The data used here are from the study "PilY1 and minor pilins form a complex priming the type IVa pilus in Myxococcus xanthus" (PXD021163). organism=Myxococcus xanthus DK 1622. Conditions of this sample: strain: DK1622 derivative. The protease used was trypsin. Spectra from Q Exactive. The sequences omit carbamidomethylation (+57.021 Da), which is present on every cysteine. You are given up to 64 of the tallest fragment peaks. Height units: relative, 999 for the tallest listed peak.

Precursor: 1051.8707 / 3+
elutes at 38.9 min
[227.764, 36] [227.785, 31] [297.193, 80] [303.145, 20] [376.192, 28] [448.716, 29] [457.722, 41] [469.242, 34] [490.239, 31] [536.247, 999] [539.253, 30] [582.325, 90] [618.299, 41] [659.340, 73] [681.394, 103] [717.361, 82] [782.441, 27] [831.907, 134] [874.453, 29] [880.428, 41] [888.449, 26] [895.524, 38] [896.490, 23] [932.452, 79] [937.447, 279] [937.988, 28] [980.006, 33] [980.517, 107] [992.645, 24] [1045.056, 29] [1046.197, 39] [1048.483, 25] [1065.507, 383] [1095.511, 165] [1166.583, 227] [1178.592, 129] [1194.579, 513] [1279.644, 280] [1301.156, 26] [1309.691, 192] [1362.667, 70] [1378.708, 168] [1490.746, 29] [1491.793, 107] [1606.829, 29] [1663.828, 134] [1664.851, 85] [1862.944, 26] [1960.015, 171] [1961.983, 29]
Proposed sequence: YRTDPPTTYVPAKGDIVTIQGYVQNNSR
Confidence: 0.99
Mods: none | Calculated monoisotopic mass: 3152.5891 Da | Mass error: +0.4 ppm | Intensity explained: 92% | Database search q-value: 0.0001 | Species: Myxococcus xanthus | Measured neutral mass: 3152.590 Da
Annotation:
297.193,int PAK
303.145,b2-NH3
376.192,y3
457.722,b8-H2O(2+)
469.242,int PAKGD
490.239,y4
536.247,b4
539.253,b9-H2O(2+)
582.325,int PAKGDI
618.299,y5
659.340,int PPTTYV
717.361,y6
831.907,b15(2+)
880.428,y7
888.449,b16(2+)
932.452,b8
937.447,y8
937.988,b17(2+)
980.006,b18-NH3(2+)
980.517,y18(2+)
1045.056,b19(2+)
1046.197,p-NH3(3+)
1048.483,y9-NH3
1065.507,y9
1095.511,b9
1166.583,a10
1178.592,y10
1194.579,b10
1279.644,y11
1301.156,y24-NH3(2+)
1309.691,y24(2+)
1362.667,b12
1378.708,y12
1490.746,b13
1491.793,y13
1606.829,y14
1663.828,y15
1862.944,y17
1960.015,y18